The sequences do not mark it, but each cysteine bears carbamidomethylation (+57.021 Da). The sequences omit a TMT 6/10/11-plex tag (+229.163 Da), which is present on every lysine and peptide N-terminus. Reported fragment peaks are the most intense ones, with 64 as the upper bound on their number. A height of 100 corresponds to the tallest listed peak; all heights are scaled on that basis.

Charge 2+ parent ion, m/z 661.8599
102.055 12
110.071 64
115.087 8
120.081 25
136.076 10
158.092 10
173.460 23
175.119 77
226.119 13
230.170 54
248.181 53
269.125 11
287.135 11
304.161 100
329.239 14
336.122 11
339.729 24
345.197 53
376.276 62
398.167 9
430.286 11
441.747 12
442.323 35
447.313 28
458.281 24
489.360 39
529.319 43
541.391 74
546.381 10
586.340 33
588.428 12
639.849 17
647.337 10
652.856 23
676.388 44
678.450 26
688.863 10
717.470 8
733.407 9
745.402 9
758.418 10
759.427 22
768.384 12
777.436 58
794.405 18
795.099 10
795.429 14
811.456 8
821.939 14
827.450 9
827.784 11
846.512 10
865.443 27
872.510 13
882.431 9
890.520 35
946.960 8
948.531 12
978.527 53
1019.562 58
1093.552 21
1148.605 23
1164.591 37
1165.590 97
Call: DLAFTLEER
Certainty: 99%
Monoisotopic mass: 1321.7081 Da | Bonds covered: 8 of 8 | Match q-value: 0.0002 | From protein: NADP-dependent malic enzyme (ME1, P48163) | Residues: 27-35 | Taxon: Homo sapiens | Order taken from the database: none
What each peak is: 175.119 y1 | 304.161 y2 | 647.337 y5 | 794.405 y6 | 865.443 y7 | 978.527 y8 | 345.197 b1 | 458.281 b2 | 529.319 b3 | 676.388 b4 | 777.436 b5 | 890.520 b6 | 1019.562 b7 | 1148.605 b8 | 158.092 y1-NH3 | 287.135 y2-NH3 | 759.427 b5-H2O | 872.510 b6-H2O | 430.286 a2 | 652.856 p-H2O^2+ | 102.055 imm. E | 120.081 imm. F | 230.170 intact tag

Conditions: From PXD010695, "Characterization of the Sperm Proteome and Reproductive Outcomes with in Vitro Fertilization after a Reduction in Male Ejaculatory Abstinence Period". Species: Homo sapiens. Sample conditions: material: sperm from semen; clinical group: normal. Enzyme used for proteolysis: trypsin. Instrument: Orbitrap Fusion, HCD.